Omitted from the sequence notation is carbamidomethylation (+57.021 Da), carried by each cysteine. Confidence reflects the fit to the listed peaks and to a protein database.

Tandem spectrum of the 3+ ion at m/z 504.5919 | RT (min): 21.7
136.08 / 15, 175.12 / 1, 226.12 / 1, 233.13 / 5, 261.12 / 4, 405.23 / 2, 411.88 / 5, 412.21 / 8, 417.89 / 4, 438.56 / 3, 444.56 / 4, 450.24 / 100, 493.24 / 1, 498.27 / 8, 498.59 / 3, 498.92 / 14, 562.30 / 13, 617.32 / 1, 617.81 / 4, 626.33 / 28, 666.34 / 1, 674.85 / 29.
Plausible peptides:
1) YPQQWHLNNRR - confident, 99%
Modifications: none | Formula: C67H98N24O17 | Calculated monoisotopic mass: 1510.7542 Da | Error: -0.2 ppm | Matched intensity: 91% | Bond coverage: 6 of 10 | Stretches of unproven order: H6-R10
Peak annotations: 175.12 -> y1, 405.23 -> y6^2, 498.27 -> y7^2, 562.30 -> y8^2, 626.33 -> y9^2, 417.89 -> y9^3, 674.85 -> y10^2, 450.24 -> y10^3, 261.12 -> b2, 617.81 -> y9-NH3^2, 666.34 -> y10-NH3^2, 233.13 -> a2, 498.59 -> parent-H2O^3, 498.92 -> parent-NH3^3, 226.12 -> PQ internal, 136.08 -> imm(Y)

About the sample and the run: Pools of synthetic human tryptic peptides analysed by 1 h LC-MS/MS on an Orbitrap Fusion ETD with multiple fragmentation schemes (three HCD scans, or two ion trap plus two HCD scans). Conditions of this sample: run type: standard. Fragmentation was carried out by HCD. These are synthetic peptides, not a digest.